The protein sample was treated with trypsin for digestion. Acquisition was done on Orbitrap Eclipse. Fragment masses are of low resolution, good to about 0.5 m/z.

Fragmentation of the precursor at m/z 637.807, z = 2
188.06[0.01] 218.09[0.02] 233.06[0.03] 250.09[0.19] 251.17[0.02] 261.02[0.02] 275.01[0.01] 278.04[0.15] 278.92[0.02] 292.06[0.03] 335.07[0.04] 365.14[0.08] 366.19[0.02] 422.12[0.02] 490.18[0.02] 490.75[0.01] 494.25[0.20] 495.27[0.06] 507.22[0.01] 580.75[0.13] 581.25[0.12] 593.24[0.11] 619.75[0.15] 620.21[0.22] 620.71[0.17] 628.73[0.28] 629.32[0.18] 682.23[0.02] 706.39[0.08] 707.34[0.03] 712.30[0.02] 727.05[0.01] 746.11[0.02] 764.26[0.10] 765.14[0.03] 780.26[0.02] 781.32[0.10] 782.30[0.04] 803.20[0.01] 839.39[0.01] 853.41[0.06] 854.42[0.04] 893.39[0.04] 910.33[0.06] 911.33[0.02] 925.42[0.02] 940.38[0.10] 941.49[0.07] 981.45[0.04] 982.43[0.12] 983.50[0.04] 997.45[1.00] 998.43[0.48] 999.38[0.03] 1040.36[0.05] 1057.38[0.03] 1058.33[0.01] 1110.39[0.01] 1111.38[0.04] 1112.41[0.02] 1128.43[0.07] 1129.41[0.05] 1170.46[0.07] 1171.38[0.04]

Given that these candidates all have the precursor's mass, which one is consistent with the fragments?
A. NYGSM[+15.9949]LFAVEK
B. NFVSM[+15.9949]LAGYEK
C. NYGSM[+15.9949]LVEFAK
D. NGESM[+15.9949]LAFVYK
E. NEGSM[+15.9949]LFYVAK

It's C: NYGSM[+15.9949]LVEFAK. Totals of matched b and y ions: 12 for A, 4 for B, 17 for C, 2 for D and 4 for E.

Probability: 99%
Annotated peaks: y9 = 997.45, y9 M+1 = 998.43, parent-H2O²⁺ = 628.73, y4 = 494.25, a2 = 250.09, b2 = 278.04, y10²⁺ = 580.75, y5 = 593.24, y8 = 940.38, b7 = 781.32, b7-NH3 = 764.26, y3 = 365.14, y6 = 706.39, y8 M+1 = 941.49, b10 = 1128.43, y7 = 853.41, y4 M+1 = 495.27, b8 = 910.33, b10 M+1 = 1129.41, b9-NH3 = 1040.36, b8-NH3 = 893.39, b7 M+1 = 782.30, b10-NH3 = 1111.38, y7 M+1 = 854.42, b3 = 335.07, b9 = 1057.38, b7-NH3 M+1 = 765.14, y6 M+1 = 707.34, b6 = 682.23, b2-NH3 = 261.02, y3 M+1 = 366.19, y2 = 218.09, b4 = 422.12, b10-NH3 M+1 = 1112.41, b8 M+1 = 911.33, b9 M+1 = 1058.33, b10-H2O = 1110.39